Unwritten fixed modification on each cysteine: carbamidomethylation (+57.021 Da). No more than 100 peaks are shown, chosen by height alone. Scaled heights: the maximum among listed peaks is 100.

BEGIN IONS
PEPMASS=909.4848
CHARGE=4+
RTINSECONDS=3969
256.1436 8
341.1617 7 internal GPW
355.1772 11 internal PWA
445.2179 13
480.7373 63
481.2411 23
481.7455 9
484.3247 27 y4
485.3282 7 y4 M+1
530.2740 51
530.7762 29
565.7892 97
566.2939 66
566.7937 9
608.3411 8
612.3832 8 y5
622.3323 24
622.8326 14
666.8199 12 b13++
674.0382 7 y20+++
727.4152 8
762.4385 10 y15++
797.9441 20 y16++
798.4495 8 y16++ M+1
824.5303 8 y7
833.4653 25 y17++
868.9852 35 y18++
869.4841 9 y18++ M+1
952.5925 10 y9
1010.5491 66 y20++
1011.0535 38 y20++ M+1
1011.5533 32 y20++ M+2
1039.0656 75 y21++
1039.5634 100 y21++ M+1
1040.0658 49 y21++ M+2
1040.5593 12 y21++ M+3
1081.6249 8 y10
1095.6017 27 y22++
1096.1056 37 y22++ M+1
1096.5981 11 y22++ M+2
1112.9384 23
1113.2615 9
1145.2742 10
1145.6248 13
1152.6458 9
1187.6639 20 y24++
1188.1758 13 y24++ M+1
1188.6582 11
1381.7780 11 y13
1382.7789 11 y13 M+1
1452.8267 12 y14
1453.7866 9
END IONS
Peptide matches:
#1 SDPPGFPHQQAVALLGPWAAAAAGDKEGAIVQPVLR [90%]
Mods: none
Molecular formula: C165H256N46O47
Calculated mass: 3633.9056 Da
Share of listed intensity explained: 59%
Bonds covered: 16 of 35
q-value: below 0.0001
Protein match: Tetratricopeptide repeat family protein (CCNA_01396, A0A0H3C996)
Location: 138-173
Organism: Caulobacter vibrioides
Neutral mass: 3633.910 Da
Order not shown by the fragments: S1-V12, P17-W18, G24-K26, G28-A29, I30-V31, P33-R36

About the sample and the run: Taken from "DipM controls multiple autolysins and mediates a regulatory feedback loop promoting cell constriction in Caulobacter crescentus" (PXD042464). Sample: Caulobacter vibrioides. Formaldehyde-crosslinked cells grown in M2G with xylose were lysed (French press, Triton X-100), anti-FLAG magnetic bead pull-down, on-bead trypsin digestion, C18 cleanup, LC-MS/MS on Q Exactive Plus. Conditions of this sample: strain: NA1000 derivative; material: cells; extract: anti-FLAG co-immunoprecipitation after formaldehyde crosslinking. Cleaved with trypsin. Spectra were acquired by HCD fragmentation; the instrument was Q Exactive Plus.